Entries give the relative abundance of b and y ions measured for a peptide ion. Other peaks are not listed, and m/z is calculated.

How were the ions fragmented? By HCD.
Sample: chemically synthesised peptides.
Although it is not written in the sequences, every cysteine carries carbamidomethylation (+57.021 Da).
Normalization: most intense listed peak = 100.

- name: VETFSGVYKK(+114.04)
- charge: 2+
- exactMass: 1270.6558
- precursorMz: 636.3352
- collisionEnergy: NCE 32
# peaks
• 229.118   89.0% b2+
• 261.156   25.0% y1+
• 330.166   31.0% b3+
• 389.251   48.0% y2+
• 398.222   2.0% y6++
• 471.756   2.0% y7++
• 477.234   1.0% b4+
• 552.314   63.0% y3+
• 564.266   1.0% b5+
• 621.288   2.0% b6+
• 651.382   14.0% y4+
• 708.404   55.0% y5+
• 720.356   1.0% b7+
• 795.436   100.0% y6+
• 942.504   40.0% y7+
• 1043.552   56.0% y8+
• 1172.595   8.0% y9+
//

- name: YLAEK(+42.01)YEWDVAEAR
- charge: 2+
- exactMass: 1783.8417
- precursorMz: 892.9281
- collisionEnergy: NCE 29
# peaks
• 175.119   8.0% y1+
• 246.156   16.0% y2+
• 277.155   39.0% b2+
• 348.192   16.0% b3+
• 375.199   11.0% y3+
• 446.236   24.0% y4+
• 477.234   8.0% b4+
• 545.304   26.0% y5+
• 647.340   9.0% b5+
• 654.815   9.0% y10++
• 660.331   28.0% y6+
• 810.403   6.0% b6+
• 811.396   3.0% y13++
• 846.410   50.0% y7+
• 939.446   4.0% b7+
• 975.453   63.0% y8+
• 1138.516   100.0% y9+
• 1308.622   36.0% y10+
• 1437.664   21.0% y11+
• 1508.702   37.0% y12+
//

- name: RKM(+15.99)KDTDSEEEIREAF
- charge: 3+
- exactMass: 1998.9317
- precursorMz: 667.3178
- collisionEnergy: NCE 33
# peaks
• 166.086   60.0% y1+
• 237.123   7.0% y2+
• 338.184   13.0% b5++
• 388.708   22.0% b6++
• 432.239   10.0% b3+
• 446.221   54.0% b7++
• 447.222   14.0% y7++
• 489.737   34.0% b8++
• 522.267   62.0% y4+
• 554.259   45.0% b9++
• 555.259   10.0% y9++
• 618.780   26.0% b10++
• 635.351   84.0% y5+
• 675.361   10.0% b5+
• 683.301   28.0% b11++
• 739.843   11.0% b12++
• 764.394   68.0% y6+
• 817.894   8.0% b13++
• 882.415   31.0% b14++
• 893.436   100.0% y7+
• 917.934   13.0% b15++
• 1022.479   37.0% y8+
• 1107.510   9.0% b9+
• 1109.511   60.0% y9+
• 1224.538   19.0% y10+
//